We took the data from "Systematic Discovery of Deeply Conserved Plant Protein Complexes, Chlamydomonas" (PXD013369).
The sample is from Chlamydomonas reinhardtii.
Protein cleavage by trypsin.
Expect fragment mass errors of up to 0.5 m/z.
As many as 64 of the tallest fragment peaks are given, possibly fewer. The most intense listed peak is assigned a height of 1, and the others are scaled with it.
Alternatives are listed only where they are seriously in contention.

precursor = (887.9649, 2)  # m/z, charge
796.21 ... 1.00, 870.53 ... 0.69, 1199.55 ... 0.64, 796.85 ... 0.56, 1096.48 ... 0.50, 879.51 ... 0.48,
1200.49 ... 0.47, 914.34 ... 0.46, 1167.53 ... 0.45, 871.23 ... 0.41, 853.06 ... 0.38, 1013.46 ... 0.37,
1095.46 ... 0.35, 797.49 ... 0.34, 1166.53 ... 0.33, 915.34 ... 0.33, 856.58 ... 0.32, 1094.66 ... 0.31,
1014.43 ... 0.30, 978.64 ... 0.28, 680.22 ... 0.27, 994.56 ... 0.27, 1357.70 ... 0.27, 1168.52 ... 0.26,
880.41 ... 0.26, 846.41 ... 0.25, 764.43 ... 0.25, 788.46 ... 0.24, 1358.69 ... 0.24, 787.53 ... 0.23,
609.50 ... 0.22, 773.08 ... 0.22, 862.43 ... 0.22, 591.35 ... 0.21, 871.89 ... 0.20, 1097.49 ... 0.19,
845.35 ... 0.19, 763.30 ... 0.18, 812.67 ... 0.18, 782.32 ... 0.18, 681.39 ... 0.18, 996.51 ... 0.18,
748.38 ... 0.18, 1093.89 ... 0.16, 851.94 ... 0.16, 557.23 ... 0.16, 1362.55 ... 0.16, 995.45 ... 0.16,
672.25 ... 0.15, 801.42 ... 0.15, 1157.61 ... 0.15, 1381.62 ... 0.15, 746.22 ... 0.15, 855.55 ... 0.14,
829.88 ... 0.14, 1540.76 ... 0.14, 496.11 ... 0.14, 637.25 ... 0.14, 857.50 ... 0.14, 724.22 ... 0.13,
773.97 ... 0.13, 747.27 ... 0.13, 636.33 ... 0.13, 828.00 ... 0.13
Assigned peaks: {"y(6)": 636.33, "y(8)": 880.41, "y(9)": 994.56, "y(10)": 1095.46, "y(11)": 1166.53, "y(15)^2": 796.21, "b(6)": 609.50, "b(13)": 1357.70, "y(7)-NH3": 748.38, "y(8)-H2O": 862.43, "b(6)-H2O": 591.35, "b(15)-NH3": 1540.76, "y(9)+i": 995.45, "b(13)+i": 1358.69}
ID: ALPITLATNDEAM[Oxidation]TVAK (near certain)
Chemical formula: C76H131N19O27S